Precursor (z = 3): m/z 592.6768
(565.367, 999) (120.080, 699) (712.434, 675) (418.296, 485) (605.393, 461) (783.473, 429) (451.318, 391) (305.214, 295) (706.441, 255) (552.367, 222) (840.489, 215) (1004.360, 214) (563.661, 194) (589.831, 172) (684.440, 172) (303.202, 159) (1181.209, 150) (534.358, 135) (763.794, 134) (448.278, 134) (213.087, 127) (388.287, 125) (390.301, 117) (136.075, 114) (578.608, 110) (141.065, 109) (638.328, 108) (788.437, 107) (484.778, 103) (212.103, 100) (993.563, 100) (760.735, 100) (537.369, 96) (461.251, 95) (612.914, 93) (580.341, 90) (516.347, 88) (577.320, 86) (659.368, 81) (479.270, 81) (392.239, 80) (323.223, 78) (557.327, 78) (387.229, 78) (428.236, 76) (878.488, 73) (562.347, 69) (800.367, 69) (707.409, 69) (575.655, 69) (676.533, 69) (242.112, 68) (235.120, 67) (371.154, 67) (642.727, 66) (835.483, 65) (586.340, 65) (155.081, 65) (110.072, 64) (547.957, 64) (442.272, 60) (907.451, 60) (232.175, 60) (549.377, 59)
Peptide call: (tmtpro)-IFFAGTETAT(-h2o)K(tmtpro) (confidence 85%); alternatively anything else (confidence 15%)
PTMs: a TMTpro tag on the N-terminus, dehydration on T10 and a TMTpro tag on K11
Molecular formula: C71[13C]14H132N14[15N]4O22
Theoretical neutral mass: 1775.0115 Da
Precursor mass error: -1.6 ppm
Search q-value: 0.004
Taxon: Homo sapiens
Precursor neutral mass: 1775.009 Da
Peak annotations:
  451.318 y1
  534.358 y2
  605.393 y3
  303.202 y3(2+)
  706.441 y4
  835.483 y5
  993.563 y7
  418.296 b1
  565.367 b2
  712.434 b3
  783.473 b4
  840.489 b5
  516.347 y2-18
  390.301 a1
  537.369 a2
  684.440 a3
  155.081 int. AT(-h2o)
  120.080 immonium F
  305.214 tag ion

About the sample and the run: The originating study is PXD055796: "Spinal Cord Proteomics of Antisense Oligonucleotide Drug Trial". Sample organism: Homo sapiens. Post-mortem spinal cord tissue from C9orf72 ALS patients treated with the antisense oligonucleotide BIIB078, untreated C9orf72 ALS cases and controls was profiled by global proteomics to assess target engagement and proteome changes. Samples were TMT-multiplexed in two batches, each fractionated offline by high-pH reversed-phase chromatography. Sample details: run type: fraction series; material: spinal cord tissue; extract: high-pH reversed-phase peptide fraction; fraction: 25. The digesting enzyme was trypsin. Tandem mass spectra were obtained on Orbitrap Astral by means of HCD fragmentation.